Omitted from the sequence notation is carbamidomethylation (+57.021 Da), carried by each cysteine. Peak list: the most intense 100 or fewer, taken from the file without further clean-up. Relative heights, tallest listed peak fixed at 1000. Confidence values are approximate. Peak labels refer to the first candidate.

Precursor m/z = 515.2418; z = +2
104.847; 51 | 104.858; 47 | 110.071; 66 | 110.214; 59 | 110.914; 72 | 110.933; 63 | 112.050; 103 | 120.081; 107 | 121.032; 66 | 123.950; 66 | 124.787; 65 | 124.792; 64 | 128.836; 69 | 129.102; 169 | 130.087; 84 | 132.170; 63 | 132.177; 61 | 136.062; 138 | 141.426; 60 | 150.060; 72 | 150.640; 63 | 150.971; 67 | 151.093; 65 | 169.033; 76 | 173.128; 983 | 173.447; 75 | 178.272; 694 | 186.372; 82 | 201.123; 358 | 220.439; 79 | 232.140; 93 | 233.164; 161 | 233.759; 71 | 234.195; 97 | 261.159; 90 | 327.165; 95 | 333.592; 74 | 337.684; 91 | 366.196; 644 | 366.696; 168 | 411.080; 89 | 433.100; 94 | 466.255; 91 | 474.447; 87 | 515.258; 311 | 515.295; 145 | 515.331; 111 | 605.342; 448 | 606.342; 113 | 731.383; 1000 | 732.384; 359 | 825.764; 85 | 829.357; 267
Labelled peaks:
  232.14 y2+
  605.34 y5+
  829.36 y7+
  201.12 b2+
  337.68 y6-H3PO4++
  731.38 y7-H3PO4+
  366.20 y7-H3PO4++
  327.17 b4-H3PO4+
  173.13 a2+
  466.26 precursor-H3PO4++
  366.70 y7-H3PO4++ M+1
  606.34 y5+ M+1
  732.38 y7-H3PO4+ M+1
Candidate: SLGS(+79.97)PLYGR
Assignment confidence: confident
Molecular formula: C42H69N12O16P
Calculated monoisotopic mass: 1028.4692 Da
Precursor error: -0.2 ppm
Matched intensity: 53%

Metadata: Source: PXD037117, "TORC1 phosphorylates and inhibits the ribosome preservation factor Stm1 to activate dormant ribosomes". Organisms in this study: Saccharomyces cerevisiae and Homo sapiens. Sample details: extract: phosphopeptides (Fe(III)-IMAC enrichment). Measurements were performed with Orbitrap Fusion Lumos as the instrument.